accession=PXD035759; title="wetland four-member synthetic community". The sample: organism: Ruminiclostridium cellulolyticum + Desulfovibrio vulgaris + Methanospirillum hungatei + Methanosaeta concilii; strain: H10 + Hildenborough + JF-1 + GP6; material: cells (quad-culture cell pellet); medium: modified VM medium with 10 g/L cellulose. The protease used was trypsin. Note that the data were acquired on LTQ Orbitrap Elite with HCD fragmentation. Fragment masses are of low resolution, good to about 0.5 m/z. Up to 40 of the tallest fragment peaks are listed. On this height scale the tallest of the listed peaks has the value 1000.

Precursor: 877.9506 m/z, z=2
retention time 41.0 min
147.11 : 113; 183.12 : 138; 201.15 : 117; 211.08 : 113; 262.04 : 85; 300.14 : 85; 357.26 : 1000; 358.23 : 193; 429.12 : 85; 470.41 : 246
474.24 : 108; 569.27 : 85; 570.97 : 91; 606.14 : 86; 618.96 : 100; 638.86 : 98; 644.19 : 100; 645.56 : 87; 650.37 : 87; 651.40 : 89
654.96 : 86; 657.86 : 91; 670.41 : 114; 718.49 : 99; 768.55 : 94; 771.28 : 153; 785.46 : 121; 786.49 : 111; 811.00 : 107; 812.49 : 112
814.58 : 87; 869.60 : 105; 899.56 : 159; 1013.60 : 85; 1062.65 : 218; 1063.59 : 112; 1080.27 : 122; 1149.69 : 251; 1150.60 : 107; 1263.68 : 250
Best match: LSGSFNSYNDTVLPIK (very strong)
Modifications: none
Precursor error: -1.1 ppm
Share of listed intensity explained: 59%
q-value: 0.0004
Source protein: SpoIID/LytB domain protein (Ccel_0527, B8I6L7)
Ion assignments: 147.11 y1, 357.26 y3, 470.41 y4, 670.41 y6, 785.46 y7, 899.56 y8, 1062.65 y9, 1149.69 y10, 1263.68 y11, 201.15 b2, 768.55 y7-NH3, 183.12 b2-H2O, 474.24 b5-H2O, 358.23 y3 iso1, 1063.59 y9 iso1, 1150.60 y10 iso1